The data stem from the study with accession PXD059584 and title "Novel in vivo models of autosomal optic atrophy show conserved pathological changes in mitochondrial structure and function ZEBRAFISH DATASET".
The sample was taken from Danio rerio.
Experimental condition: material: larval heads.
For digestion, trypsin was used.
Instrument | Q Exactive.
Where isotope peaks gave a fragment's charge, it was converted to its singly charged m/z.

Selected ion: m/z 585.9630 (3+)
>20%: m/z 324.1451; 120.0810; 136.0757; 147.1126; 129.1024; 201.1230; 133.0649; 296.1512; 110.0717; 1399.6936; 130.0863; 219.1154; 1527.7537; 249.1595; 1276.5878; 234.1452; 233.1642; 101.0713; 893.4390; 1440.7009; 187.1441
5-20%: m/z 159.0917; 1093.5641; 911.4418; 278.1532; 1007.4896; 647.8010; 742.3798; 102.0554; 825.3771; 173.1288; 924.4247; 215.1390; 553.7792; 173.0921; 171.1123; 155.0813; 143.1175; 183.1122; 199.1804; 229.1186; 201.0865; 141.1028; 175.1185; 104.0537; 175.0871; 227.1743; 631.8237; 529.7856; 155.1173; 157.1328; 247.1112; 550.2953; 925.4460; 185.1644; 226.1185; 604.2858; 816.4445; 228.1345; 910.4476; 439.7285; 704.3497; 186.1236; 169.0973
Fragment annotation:
147.1126 → y1 +K
278.1532 → y2 +M
553.7792 → y10²⁺
631.8237 → y11²⁺ +R
1399.6936 → y12 +H
1527.7537 → y13 +Q
229.1186 → b2 +DL
439.7285 → b7²⁺
1007.4896 → b8 +E
604.2858 → b10²⁺ +AE
647.8010 → b11²⁺ +S
704.3497 → b12²⁺ +L
129.1024 → y1-H2O
130.0863 → y1-NH3
1276.5878 → b11-H2O
201.1230 → a2
101.0713 → immonium Q
102.0554 → immonium E
104.0537 → immonium M
110.0717 → immonium H
Matches:
* DLQHRLDEAESLAMK (confidence 99%)
PTMs: none
Formula: C73H122N22O26S
Monoisotopic mass: 1754.8621 Da
Share of listed intensity explained: 36%
Cleavages seen: 11 of 14
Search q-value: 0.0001
Protein: Myosin heavy chain, fast skeletal muscle (myhb, F1QVX3)
Precursor neutral mass: 1754.867 Da